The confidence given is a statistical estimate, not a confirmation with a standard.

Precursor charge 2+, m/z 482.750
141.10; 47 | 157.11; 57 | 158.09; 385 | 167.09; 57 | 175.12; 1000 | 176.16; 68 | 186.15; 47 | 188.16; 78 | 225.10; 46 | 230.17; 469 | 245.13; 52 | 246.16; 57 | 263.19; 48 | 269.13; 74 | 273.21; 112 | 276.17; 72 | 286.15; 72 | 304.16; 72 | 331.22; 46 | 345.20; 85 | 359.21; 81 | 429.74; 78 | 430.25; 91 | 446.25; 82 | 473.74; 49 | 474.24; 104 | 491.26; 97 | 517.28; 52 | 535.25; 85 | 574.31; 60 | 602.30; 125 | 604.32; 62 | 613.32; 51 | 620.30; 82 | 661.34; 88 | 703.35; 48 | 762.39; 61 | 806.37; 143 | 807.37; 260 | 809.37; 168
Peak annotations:
175.12: y1 +R
304.16: y2 +E
535.25: y5 +SSG
430.25: b2 +[+229.1629]-AE
517.28: b3 +S
604.32: b4 +S
661.34: b5 +G
157.11: y1-H2O
158.09: y1-NH3
286.15: y2-H2O
273.21: a1
473.74: p-H2O++
230.17: whole tag
Assignment: [+229.1629]-AESSGER - 0.95
Chemical formula: C35[13C]4H66N11[15N]O16
Intensity explained: 54%
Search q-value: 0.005
Protein: Neurabin-1 (Ppp1r9a, H3BJD6)
Observed mass: 963.485 Da
Residues whose order the peaks leave open: A1-E2

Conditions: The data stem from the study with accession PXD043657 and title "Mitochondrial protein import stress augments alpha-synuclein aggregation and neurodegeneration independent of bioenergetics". The sample comes from Mus musculus. Sample details: material: spinal cord, Triton X-100 insoluble fraction; extract: 0.5% Triton X-100 insoluble fraction. Digestion was done with trypsin. Measured on Orbitrap Fusion Lumos.